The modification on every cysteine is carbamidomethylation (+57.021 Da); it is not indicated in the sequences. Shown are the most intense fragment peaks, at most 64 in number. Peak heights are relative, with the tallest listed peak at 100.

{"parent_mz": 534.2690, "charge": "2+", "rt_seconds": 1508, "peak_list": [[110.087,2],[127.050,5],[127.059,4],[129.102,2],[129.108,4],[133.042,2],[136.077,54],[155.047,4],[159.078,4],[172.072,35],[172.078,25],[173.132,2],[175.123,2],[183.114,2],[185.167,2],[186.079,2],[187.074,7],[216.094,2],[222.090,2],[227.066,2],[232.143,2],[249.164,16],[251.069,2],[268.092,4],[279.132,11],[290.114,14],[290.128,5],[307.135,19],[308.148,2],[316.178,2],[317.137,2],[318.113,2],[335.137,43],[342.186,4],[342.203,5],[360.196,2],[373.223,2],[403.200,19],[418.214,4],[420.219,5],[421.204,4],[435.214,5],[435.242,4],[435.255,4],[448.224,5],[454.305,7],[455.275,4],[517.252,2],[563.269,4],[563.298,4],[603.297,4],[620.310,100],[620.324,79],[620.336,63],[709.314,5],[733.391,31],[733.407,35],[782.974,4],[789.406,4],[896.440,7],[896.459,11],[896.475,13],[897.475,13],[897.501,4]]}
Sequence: GNYIGQRPY [99%]
Molecular formula: C48H70N14O14; Mass error: +3.6 ppm; Explained intensity: 47%; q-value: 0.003; Residues the ladder does not order: G1-N2, P8-Y9
What each peak is:
- y2, 279.132
- y3, 435.242
- y4, 563.298
- y5, 620.310
- y6, 733.407
- y7, 896.459
- b2, 172.072
- b3, 335.137
- b4, 448.224
- b7, 789.406
- y3-NH3, 418.214
- y5-NH3, 603.297
- b2-NH3, 155.047
- b3-NH3, 318.113
- b8-NH3 2+, 435.214
- a3, 307.135
- internal GQR, 342.186
- internal IGQR, 455.275
- immonium Y, 136.077

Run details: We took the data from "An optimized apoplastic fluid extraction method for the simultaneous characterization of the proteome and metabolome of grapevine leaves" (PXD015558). Sample: Vitis vinifera. Experimental condition: material: leaf apoplastic fluid; extract: apoplastic proteins, methanol/ammonium acetate precipitated, in-gel trypsin digest. The sample was digested using trypsin. What were the spectra measured on? TripleTOF 6600.